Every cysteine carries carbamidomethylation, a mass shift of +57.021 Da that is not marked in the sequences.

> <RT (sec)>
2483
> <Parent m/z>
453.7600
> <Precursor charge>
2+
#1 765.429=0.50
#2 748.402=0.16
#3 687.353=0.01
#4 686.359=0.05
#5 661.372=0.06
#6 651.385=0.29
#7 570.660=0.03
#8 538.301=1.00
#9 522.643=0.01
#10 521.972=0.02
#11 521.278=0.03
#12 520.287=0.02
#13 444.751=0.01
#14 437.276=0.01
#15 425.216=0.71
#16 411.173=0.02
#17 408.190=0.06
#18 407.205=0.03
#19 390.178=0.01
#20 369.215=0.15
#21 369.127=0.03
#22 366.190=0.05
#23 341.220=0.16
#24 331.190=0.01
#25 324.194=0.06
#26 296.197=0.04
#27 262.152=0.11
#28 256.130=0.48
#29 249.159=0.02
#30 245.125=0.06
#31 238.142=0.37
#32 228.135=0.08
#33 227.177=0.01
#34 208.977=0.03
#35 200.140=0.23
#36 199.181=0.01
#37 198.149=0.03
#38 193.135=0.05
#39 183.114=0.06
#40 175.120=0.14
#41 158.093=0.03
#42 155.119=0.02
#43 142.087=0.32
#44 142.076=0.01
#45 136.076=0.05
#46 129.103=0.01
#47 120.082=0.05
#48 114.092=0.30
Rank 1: [Acetyl]-VNLLYSR (90%)
Modified residues: acetylation on the N-terminus
Error: +9.2 ppm
Intensity explained: 78%
Measured neutral mass: 905.505 Da
Interpreted peaks:
ion	m/z
a1+	114.092
imm(Y)	136.076
b1+	142.087
y1-NH3+	158.093
y1+	175.120
internal LL-CO	199.181
internal LL	227.177
a2+	228.135
y2-NH3+	245.125
b2+	256.130
y2+	262.152
a3+	341.220
b3+	369.215
y3-H2O+	407.205
y3-NH3+	408.190
y3+	425.216
precursor-H2O++	444.751
y4-H2O+	520.287
y4-NH3+	521.278
y4+	538.301
y5+	651.385
y6-NH3+	748.402
y6+	765.429

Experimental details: Sample origin: Homo sapiens. The protein sample was treated with trypsin for digestion. For these spectra the fragmentation method was HCD.